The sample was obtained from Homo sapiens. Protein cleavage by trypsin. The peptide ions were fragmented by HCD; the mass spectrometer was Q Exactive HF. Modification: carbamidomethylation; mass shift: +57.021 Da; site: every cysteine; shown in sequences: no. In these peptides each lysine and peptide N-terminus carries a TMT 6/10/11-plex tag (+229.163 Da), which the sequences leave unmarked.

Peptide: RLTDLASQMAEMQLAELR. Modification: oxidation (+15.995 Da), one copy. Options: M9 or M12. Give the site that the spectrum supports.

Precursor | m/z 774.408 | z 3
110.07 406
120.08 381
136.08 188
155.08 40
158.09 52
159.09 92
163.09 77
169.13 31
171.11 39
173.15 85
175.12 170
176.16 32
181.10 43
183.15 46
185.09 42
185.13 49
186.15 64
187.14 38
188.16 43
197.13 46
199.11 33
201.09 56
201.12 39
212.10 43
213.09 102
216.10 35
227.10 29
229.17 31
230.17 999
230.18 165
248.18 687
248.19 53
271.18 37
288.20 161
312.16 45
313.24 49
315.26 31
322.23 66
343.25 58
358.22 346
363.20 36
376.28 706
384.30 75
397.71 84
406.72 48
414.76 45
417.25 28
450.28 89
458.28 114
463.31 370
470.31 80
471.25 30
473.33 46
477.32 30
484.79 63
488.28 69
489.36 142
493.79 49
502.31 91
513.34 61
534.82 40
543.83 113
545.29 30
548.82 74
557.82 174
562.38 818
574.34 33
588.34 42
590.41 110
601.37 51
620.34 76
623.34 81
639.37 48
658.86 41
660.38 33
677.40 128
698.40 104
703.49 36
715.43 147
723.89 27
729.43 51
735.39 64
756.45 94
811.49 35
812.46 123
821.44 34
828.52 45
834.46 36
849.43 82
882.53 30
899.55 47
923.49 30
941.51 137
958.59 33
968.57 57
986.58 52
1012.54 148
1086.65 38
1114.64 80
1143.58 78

M12, not M9, is consistent with b9++ at 623.34 and b10++ at 658.86. The peptide is RLTDLASQMAEM[Oxidation]QLAELR; the site is M12.

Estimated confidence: confident
Fragment ions:
y1-NH3: 158.09
y1: 175.12
cleaved tag: 230.17
y2-NH3: 271.18
y2: 288.20
b4++: 358.22
b5++: 414.76
y3: 417.25
b6++: 450.28
b7-H2O++: 484.79
y4: 488.28
b7++: 493.79
b8-H2O++: 548.82
b8++: 557.82
y5: 601.37
b9++: 623.34
b10++: 658.86
b4-NH3: 698.40
b4: 715.43
y6: 729.43
b5-NH3: 811.49
y7-CH4SO: 812.46
b5: 828.52
b6-NH3: 882.53
b6: 899.55
y8-CH4SO: 941.51
a7: 958.59
b7-H2O: 968.57
b7: 986.58
y9-CH4SO: 1012.54
a8: 1086.65
b8: 1114.64
y10-CH4SO: 1143.58